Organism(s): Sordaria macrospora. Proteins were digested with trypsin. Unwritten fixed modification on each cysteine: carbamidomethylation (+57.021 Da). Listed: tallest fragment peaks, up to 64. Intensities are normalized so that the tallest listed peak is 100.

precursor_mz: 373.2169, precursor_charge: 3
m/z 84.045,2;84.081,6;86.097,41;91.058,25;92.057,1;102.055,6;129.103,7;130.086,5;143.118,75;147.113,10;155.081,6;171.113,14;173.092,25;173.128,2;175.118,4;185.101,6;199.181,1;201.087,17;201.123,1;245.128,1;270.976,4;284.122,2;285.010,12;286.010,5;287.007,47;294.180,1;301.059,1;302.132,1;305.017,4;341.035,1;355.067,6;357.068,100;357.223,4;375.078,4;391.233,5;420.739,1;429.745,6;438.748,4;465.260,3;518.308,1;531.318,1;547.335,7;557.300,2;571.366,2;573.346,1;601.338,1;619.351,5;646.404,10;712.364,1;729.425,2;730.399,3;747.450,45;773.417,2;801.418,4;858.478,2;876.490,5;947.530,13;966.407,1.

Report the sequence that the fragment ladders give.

For the precursor at m/z 373.2169 in charge state 3+, the neutral mass is 1116.629 Da.

The y series goes from the C-terminus, and its starting value is water plus a proton (19.018):
y1 147.113: +128.095 = K
y2 294.180: +147.067 = F
y3 391.233: +97.053 = P
y4 547.335: +156.102 = R
y5 646.404: +99.069 = V
y6 747.450: +101.046 = T
y7 876.490: +129.040 = E
y8 947.530: +71.040 = A
Final y -> MH+: 170.11 = maybe A + V, or G + L/I; order not shown

These steps get as far as <170.11>AETVRPFK, leaving the gaps open.

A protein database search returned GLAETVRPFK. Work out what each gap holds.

- GL: calculated 170.106, observed 170.11
Calculated mass 1116.629 Da; observed 1116.629 Da.

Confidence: 0.99
Peak assignments: y1 147.113; y2 294.180; y3 391.233; y4 547.335; y5 646.404; y6 747.450; y7 876.490; y7++ 438.748; y8 947.530; b2 171.113; y1-H2O 129.103; y1-NH3 130.086; y7-H2O 858.478; y7-H2O++ 429.745; y8-H2O++ 465.260; a2 143.118; int(AE-CO) 173.092; int(TV-CO) 173.128; int(AE) 201.087; int(TV) 201.123; int(PF) 245.128; int(AET-H2O) 284.122; int(AET) 302.132; int(TVR) 357.223; immonium E-H2O 84.045; immonium K-NH3 84.081; immonium L/I 86.097; immonium E 102.055